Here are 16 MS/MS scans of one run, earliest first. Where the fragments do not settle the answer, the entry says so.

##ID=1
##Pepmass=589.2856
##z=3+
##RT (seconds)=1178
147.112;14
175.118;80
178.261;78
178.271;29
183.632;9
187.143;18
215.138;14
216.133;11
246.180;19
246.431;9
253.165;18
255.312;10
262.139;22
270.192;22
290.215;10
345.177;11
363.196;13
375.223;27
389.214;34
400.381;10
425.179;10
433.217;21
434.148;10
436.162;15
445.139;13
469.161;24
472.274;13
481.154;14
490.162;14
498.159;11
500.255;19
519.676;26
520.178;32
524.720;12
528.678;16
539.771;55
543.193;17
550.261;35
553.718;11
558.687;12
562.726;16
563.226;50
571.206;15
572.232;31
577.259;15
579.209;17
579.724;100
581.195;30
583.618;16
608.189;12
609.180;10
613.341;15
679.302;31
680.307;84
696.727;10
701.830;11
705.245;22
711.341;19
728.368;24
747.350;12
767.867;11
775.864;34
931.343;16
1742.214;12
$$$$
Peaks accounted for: y1+ = 175.118 | y12++ = 775.864 | y6+ = 728.368 | y7++ = 433.217 | y11++ = 711.341 | y4+ = 500.255 | b9++ = 577.259 | y5+ = 613.341 | y3+ = 363.196 | b3+ = 345.177 | b2+ = 216.133
Proposed peptide: SKEE(+57.02)QELHDIHSTR
ID confidence: less likely
Competing matches: SKEEQE(+57.02)LHDIHSTR (less likely); SKEEQELH(+57.02)DIHSTR (less likely)

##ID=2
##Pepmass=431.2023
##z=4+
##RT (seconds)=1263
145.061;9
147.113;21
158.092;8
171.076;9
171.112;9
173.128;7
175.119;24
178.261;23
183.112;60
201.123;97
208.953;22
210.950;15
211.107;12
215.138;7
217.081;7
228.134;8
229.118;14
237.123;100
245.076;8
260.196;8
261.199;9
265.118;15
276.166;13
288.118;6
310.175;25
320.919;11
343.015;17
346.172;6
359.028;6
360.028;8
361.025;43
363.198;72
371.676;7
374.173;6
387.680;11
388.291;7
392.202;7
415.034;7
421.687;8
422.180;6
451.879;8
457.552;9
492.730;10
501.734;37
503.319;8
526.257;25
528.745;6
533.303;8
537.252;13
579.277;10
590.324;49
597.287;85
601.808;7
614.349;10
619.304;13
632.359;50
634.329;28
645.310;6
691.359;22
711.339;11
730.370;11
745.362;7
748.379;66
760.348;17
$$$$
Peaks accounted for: y3+ = 363.198 | y4+ = 526.257 | y1+ = 175.119 | y6+ = 711.339 | y5-H2O+ = 579.277 | y1-NH3+ = 158.092 | a2+ = 215.138 | y3-NH3+ = 346.172
Proposed peptide: EIENM(+15.99)GAHLNAYTSR
ID confidence: about even

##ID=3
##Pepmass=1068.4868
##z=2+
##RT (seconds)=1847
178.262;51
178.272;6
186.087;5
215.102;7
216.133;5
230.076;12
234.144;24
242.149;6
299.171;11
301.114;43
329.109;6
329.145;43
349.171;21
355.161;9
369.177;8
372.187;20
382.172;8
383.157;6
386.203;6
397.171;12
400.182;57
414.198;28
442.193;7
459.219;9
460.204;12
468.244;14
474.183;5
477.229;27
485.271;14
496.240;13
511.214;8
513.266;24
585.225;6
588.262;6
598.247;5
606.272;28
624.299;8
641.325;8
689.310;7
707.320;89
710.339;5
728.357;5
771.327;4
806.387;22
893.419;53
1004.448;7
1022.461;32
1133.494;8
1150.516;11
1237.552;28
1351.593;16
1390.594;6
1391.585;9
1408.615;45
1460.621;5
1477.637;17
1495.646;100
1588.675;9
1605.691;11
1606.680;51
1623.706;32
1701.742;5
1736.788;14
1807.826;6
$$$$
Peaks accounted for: y14+ = 1495.646 | y6+ = 707.320 | b4+ = 400.182 | y8+ = 893.419 | y15-NH3+ = 1606.680 | y13+ = 1408.615 | b3+ = 329.145 | internal-D(+57.02)GA = 301.114 | y15+ = 1623.706 | y9+ = 1022.461 | internal-D(+57.02)GAL = 414.198 | y5+ = 606.272 | y11+ = 1237.552 | y4+ = 477.229 | b5+ = 513.266 | y2+ = 234.144 | y7+ = 806.387 | y3+ = 349.171 | a4+ = 372.187 | y14-H2O+ = 1477.637 | y12+ = 1351.593 | y16+ = 1736.788 | a5+ = 485.271 | internal-D(+57.02)G = 230.076 | y4-NH3+ = 460.204 | y10+ = 1150.516 | y15-H2O+ = 1605.691 | y13-NH3+ = 1391.585 | y4-H2O+ = 459.219 | b6+ = 641.325 | b4-H2O+ = 382.172 | b6-NH3+ = 624.299 | y10-NH3+ = 1133.494 | y9-H2O+ = 1004.448 | y6-H2O+ = 689.310 | y17+ = 1807.826 | internal-LQ = 242.149 | y13-H2O+ = 1390.594 | internal-LQSG = 386.203 | y5-H2O+ = 588.262 | b7+ = 728.357 | internal-TEQD = 474.183 | b7-H2O+ = 710.339 | y2-H2O+ = 216.133
Proposed peptide: VD(+57.02)GALQSGNSQESVTEQDSK
ID confidence: less likely
Competing matches: (+57.02)-VDGALQSGNSQESVTEQDSK (less likely)

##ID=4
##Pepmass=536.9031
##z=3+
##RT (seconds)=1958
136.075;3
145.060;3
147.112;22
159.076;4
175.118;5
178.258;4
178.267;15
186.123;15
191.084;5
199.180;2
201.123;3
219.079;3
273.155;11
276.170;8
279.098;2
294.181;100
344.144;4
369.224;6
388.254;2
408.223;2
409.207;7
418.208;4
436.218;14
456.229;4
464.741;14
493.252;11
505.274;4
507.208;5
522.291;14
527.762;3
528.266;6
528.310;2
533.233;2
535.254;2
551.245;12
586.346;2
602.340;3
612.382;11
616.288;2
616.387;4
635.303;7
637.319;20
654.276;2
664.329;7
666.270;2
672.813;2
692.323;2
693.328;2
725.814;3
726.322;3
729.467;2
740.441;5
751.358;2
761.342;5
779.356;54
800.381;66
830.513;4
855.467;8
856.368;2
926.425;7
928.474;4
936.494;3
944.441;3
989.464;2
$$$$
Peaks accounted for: nothing assigned
Proposed peptide: not identified

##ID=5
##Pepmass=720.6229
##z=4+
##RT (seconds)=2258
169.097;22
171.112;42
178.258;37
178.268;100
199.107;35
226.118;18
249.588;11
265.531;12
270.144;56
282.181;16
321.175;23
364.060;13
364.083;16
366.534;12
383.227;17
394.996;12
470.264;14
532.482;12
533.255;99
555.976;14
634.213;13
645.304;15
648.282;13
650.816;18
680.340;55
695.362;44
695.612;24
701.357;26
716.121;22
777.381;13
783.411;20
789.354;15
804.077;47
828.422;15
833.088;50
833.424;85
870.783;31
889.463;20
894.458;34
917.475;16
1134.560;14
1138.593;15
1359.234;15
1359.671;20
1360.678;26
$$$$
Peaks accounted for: y5+ = 533.255 | y23+++ isotope = 833.424 | b3+ = 270.144 | y13++ = 680.340 | y23+++ = 833.088 | y22+++ = 804.077 | y26++++ = 695.362 | a2+ = 171.112 | b2+ = 199.107 | y25+++ = 894.458 | y24+++ = 870.783 | y13+ isotope = 1360.678 | y26++++ isotope = 695.612 | y3+ = 321.175 | p-H2O++++ = 716.121 | internal-PA = 169.097 | y8+ = 889.463 | y13+ = 1359.671 | internal-PQ = 226.118 | b4+ = 383.227 | internal-PAL = 282.181 | y11+ = 1134.560 | b5+ = 470.264 | y6+ = 648.282
Proposed peptide: TPALSPQRPLTTQ(+0.98)QPQSGTLKDPDSSK
ID confidence: less likely
Competing matches: TPALSPQRPLTTQQ(+0.98)PQSGTLKDPDSSK (less likely); TPALSPQ(+0.98)RPLTTQQPQSGTLKDPDSSK (less likely)

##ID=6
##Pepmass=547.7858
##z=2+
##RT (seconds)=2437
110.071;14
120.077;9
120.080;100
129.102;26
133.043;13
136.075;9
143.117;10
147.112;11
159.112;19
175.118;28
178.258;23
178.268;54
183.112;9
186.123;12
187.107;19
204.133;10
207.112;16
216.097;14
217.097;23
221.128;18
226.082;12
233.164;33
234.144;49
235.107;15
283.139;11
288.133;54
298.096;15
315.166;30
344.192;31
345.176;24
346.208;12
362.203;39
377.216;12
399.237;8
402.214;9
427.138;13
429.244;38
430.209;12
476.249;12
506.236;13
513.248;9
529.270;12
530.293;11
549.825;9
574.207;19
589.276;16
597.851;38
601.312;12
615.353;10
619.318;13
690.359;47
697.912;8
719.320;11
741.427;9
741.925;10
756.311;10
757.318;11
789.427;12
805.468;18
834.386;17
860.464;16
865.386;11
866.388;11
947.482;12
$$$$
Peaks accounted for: F immonium = 120.080 | b3-H2O+ = 288.133 | y6+ = 690.359 | b2-H2O+ = 217.097 | a2+ = 207.112 | y8+ = 860.464 | b2+ = 235.107 | y4+ = 506.236 | y5+ = 619.318 | C(cam) immonium = 133.043 | b5+ = 476.249 | y3+ = 346.208 | y7+ = 789.427
Proposed peptide: FSAVALC(+57.02)K(+57.02)AA
ID confidence: more likely than not

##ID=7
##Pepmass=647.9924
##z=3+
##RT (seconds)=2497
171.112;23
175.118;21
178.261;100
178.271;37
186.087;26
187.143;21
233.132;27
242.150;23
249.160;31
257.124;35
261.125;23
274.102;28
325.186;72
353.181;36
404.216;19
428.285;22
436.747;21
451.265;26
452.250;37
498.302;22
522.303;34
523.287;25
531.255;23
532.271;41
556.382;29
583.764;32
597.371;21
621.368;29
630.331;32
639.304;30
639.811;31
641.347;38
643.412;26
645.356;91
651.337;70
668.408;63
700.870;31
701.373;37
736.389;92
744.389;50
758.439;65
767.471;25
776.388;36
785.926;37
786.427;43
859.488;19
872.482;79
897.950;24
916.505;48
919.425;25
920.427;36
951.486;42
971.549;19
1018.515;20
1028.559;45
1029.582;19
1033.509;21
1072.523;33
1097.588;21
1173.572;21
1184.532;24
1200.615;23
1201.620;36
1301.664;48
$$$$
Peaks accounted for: y6+ = 645.356 | y7+ = 758.439 | y9+ = 916.505 | y5+ = 532.271 | b7-H2O++ = 353.181 | b12-H2O++ = 583.764 | internal-SEG = 274.102 | y18++ = 897.950 | b12+ = 1184.532 | y8+ = 859.488 | y4+ = 404.216
Proposed peptide: FPVNHGASSEGTLLQDAAK
ID confidence: highly likely
Monoisotopic mass: 1940.9592 Da; Matched intensity: 19%; Peptide ends: one end was not made by the enzyme

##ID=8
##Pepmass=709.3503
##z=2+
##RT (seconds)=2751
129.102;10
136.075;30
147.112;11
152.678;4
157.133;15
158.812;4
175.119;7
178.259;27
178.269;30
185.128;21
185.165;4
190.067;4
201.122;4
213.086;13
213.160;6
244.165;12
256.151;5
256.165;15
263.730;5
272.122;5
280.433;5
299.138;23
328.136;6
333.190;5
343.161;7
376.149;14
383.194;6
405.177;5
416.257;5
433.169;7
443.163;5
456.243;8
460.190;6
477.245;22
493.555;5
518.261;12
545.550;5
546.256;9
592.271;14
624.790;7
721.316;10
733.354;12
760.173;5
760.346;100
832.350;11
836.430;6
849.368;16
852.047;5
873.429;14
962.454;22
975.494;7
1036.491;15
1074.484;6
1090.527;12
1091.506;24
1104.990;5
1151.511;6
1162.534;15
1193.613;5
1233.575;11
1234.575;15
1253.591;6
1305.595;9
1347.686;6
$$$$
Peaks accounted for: y9+ = 1091.506 | y8+ = 962.454 | y4+ = 477.245 | b2+ = 185.128 | y7+ = 849.368 | a2+ = 157.133 | b3+ = 256.165 | y10+ = 1162.534 | y11+ isotope = 1234.575 | y5+ = 592.271 | y7-NH3+ = 832.350 | y11+ = 1233.575 | y1+ = 147.112 | y1-H2O+ = 129.102 | y6+ = 721.316 | y9++ = 546.256 | b5+ = 456.243 | internal-AAAE = 343.161 | y9-NH3+ = 1074.484 | b12-H2O+ = 1253.591 | y2+ = 333.190 | internal-AAE = 272.122
Proposed peptide: LAAAELQEN(+0.98)GSWK
ID confidence: almost certain
Monoisotopic mass: 1416.6885 Da; Matched intensity: 37%

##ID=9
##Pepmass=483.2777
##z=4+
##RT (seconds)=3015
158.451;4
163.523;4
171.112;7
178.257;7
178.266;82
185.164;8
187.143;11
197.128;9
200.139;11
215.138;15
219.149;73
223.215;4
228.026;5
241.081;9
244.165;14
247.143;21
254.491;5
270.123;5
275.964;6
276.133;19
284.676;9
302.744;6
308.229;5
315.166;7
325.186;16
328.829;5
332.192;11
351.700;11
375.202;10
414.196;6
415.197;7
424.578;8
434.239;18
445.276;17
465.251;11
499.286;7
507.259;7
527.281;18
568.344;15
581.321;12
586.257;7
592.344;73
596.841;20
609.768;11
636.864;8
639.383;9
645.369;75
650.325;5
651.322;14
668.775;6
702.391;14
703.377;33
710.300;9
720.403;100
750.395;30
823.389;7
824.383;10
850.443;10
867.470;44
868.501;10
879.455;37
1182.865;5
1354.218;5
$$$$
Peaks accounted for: y11++ = 645.369 | y10++ = 596.841 | b5+ = 527.281 | internal-PVQ = 325.186 | y7+ = 868.501 | a5+ = 499.286 | b2+ = 171.112 | b4+ = 414.196
Proposed peptide: AVENLIPPVQHSLLDRK at M+1
ID confidence: highly likely
Monoisotopic mass: 1928.0843 Da; Matched intensity: 15%

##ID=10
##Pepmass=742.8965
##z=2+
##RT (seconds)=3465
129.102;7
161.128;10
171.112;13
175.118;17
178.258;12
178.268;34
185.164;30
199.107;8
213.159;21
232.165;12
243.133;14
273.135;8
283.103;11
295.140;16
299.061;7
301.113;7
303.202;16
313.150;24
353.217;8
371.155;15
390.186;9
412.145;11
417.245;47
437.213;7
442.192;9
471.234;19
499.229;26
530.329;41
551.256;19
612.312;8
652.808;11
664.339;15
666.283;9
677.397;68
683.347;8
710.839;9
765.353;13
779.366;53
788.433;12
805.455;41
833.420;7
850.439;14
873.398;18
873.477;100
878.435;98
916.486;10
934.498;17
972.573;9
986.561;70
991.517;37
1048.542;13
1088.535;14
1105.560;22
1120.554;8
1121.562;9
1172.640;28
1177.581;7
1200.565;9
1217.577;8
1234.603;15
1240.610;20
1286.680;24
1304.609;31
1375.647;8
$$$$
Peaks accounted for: y8+ = 873.477 | y9+ = 986.561 | y10+ = 1172.640 | b4+ = 499.229 | y11+ = 1286.680 | b3+ = 313.150 | a4+ = 471.234 | y1+ = 175.118 | b3-H2O+ = 295.140 | a2+ = 171.112 | b2+ = 199.107 | b5+ = 612.312
Proposed peptide: PTNWIEGTQAVLR
ID confidence: more likely than not

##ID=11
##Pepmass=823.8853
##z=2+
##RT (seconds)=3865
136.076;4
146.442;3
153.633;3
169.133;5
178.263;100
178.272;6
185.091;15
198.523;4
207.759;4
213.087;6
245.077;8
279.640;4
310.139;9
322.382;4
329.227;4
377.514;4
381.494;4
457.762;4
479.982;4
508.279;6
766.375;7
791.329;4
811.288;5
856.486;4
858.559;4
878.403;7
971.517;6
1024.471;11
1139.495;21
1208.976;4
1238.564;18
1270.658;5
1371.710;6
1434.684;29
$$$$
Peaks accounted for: y12+ = 1434.684 | y9+ = 1139.495 | y10+ = 1238.564 | a2+ = 185.091 | y8+ = 1024.471 | b3+ = 310.139 | y13++ = 766.375 | b5+ = 508.279 | b2+ = 213.087
Proposed peptide: DPPVVDC(+57.02)TC(+57.02)FGLPR(+14.02)
ID confidence: less likely
Competing matches: DPPVVD(+14.02)C(+57.02)TC(+57.02)FGLPR (less likely)

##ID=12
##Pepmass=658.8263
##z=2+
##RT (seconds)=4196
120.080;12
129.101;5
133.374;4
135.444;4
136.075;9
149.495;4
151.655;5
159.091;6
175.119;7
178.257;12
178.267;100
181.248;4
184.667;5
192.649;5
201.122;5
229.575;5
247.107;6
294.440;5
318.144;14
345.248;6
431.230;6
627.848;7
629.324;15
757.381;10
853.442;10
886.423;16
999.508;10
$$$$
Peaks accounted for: y7+ = 886.423 | y5+ = 629.324 | b3+ = 318.144 | F immonium = 120.080 | y6+ = 757.381 | y8+ = 999.508 | y1+ = 175.119 | b4+ = 431.230 | b2+ = 247.107
Proposed peptide: (+27.99)-FAALEQPEVER
ID confidence: highly likely
Monoisotopic mass: 1315.6408 Da; Matched intensity: 33%

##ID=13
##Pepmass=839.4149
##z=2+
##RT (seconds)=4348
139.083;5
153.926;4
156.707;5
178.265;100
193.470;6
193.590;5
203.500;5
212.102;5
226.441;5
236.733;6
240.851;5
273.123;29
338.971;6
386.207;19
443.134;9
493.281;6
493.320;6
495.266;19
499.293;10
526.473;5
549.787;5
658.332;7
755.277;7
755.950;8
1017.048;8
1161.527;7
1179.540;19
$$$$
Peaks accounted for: b2+ = 273.123 | b3+ = 386.207 | y9+ = 1179.540 | y4+ = 495.266 | b4+ = 499.293 | y9-H2O+ = 1161.527 | y5+ = 658.332
Proposed peptide: (+27.99)-FPLIEQTYYPNHK
ID confidence: less likely

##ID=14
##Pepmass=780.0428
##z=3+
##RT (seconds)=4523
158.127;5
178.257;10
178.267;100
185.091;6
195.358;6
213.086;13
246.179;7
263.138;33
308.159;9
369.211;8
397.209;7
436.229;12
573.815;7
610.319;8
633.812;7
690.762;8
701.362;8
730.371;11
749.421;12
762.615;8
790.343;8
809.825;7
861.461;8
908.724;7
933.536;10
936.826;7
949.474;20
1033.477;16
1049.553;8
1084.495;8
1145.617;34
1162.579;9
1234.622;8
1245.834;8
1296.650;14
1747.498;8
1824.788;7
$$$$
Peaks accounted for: y10+ = 1145.617 | b9+ = 1033.477 | b4+ = 436.229 | y6+ = 749.421 | b6+ = 730.371 | y8+ = 933.536 | internal-PDAL = 397.209 | y2+ = 246.179
Proposed peptide: AAH(+57.02)VFFTDSC(+57.02)PDALFNELVK
ID confidence: less likely
Competing matches: (+57.02)-AAHVFFTDSC(+57.02)PDALFNELVK (less likely)

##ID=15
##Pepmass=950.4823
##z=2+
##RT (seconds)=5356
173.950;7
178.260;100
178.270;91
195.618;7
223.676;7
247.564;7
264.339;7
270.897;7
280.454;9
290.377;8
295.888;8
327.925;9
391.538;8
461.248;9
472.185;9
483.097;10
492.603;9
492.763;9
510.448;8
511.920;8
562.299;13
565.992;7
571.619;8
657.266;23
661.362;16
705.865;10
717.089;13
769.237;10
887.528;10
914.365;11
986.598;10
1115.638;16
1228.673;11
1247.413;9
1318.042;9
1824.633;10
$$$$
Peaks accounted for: b6+ = 657.266 | y5+ = 661.362 | y9+ = 1115.638 | y4+ = 562.299 | b8+ = 914.365 | y7+ = 887.528 | y8+ = 986.598 | b4+ = 472.185 | y3+ = 461.248
Proposed peptide: C(+57.02)SLQ(-17.03)NAQEVLIVTWQK
ID confidence: about even
Competing matches: C(+57.02)SLQN(-17.03)AQEVLIVTWQK (less likely); C(+57.02)SLQNAQ(-17.03)EVLIVTWQK (less likely)

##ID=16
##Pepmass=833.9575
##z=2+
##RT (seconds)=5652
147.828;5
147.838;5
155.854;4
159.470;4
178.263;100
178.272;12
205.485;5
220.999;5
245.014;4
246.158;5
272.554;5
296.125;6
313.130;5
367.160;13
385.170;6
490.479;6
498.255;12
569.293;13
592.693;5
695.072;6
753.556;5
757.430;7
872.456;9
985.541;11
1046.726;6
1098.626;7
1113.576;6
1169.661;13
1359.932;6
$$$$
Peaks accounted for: b4-H2O+ = 367.160 | b6+ = 569.293 | y11+ = 1169.661 | b5+ = 498.255 | y9+ = 985.541 | y8+ = 872.456 | y7+ = 757.430 | y10+ = 1098.626 | b4+ = 385.170 | b3-H2O+ = 296.125 | y2+ = 246.158
Proposed peptide: (+27.99)-TPSALAILDNANVLAR
ID confidence: about even

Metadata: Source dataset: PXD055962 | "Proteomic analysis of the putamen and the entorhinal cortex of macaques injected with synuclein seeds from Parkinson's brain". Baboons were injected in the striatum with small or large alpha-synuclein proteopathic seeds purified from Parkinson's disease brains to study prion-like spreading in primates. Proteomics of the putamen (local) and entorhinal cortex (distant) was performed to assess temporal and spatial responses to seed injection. Enzymatic digestion was performed using trypsin. Which instrument and fragmentation? Orbitrap Fusion Lumos and HCD.